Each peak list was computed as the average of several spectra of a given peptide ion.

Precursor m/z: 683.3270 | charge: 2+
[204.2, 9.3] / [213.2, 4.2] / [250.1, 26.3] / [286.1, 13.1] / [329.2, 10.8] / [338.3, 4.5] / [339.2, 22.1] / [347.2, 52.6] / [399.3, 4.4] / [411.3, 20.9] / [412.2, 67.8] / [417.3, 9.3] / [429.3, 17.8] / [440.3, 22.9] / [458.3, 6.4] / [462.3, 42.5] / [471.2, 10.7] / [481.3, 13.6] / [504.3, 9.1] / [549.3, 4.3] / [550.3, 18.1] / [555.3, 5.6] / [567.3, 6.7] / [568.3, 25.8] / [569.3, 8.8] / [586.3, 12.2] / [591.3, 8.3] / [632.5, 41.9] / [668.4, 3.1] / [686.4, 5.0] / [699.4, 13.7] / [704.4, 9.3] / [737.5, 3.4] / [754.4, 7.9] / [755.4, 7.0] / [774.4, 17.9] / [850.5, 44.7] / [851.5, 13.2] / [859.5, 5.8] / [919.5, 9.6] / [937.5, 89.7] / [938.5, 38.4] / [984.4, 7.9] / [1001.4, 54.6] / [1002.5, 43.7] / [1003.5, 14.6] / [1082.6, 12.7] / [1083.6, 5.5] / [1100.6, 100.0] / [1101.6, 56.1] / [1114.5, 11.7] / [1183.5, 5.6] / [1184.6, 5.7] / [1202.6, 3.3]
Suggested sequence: QHYSSMGLDLSK
Confidence: 0.99
PTMs: none | Calculated monoisotopic mass: 1364.6395 Da | Residues the ladder does not order: Q1-H2, S5-M6, G7-L8, L10-K12
Fragment annotation: 347.2 [y3 +LSK]; 462.3 [y4 +D]; 632.5 [y6 +GL]; 850.5 [y8 +SM]; 937.5 [y9 +S]; 1100.6 [y10 +Y]; 429.3 [b3 +QHY]; 329.2 [y3-H2O]; 919.5 [y9-H2O]; 1082.6 [y10-H2O]; 411.3 [b3-H2O]; 412.2 [b3-NH3]; 586.3 [b5-NH3]; 774.4 [b7-NH3]; 1001.4 [b9-H2O]; 1114.5 [b10-H2O]; 1202.6 [b11-NH3]; 851.5 [y8 isotope]; 938.5 [y9 isotope]; 1002.5 [b9-H2O isotope]; 1101.6 [y10 isotope]

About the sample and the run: Taxonomy: Zea mays. Fragmentation mode: HCD. Fragment m/z values are accurate only to about 0.5.